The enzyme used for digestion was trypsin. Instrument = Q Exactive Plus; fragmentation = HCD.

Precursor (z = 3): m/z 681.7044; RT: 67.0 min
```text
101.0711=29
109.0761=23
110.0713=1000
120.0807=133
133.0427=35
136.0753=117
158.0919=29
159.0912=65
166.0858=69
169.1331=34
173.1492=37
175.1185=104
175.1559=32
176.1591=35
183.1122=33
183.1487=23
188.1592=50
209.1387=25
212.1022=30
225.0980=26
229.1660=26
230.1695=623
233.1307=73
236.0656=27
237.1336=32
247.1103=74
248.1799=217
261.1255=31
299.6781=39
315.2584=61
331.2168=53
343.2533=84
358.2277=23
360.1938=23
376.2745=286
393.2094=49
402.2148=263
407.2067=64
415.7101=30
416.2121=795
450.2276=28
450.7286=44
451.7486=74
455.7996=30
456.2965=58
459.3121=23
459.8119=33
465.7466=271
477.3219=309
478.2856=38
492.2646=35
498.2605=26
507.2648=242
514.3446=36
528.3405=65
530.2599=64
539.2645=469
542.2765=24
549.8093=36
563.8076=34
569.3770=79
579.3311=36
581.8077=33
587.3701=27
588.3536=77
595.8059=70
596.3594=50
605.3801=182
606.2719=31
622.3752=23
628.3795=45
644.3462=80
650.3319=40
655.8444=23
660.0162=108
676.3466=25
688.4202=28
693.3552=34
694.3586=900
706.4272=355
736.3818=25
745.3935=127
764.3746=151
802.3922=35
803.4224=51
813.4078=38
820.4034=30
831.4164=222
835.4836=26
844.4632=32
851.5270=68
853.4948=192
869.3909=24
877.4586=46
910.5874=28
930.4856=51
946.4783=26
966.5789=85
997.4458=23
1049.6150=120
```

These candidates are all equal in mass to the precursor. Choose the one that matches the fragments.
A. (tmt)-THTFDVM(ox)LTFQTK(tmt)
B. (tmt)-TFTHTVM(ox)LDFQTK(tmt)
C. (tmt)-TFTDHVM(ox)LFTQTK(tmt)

Best fit: C
The b and y ion matches total 12 for A, 6 for B and 16 for C.

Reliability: 99%
Explained peaks:
101.07 imm(Q)
110.07 imm(H)
120.08 imm(F)
209.14 int(HV-CO)
230.17 whole tag
233.13 int(M(ox)L-CO)
237.13 int(HV)
247.11 int(VM(ox))
261.13 int(M(ox)L)
331.22 b1
360.19 int(VM(ox)L)
376.27 y1
407.21 b5-H2O²⁺
416.21 b5²⁺
459.31 y2-H2O
465.75 b6²⁺
477.32 y2
478.29 b2
507.26 int(VM(ox)LF)
530.26 b7-H2O²⁺
539.26 b7²⁺
579.33 b3
587.37 y3-H2O
588.35 y3-NH3
595.81 b8²⁺
605.38 y3
676.35 b4-H2O
688.42 y4-H2O
694.36 b4
706.43 y4
803.42 a5
813.41 b5-H2O
831.42 b5
835.48 y5-H2O
853.49 y5
930.49 b6
966.58 y6
1049.62 y7-CH4SO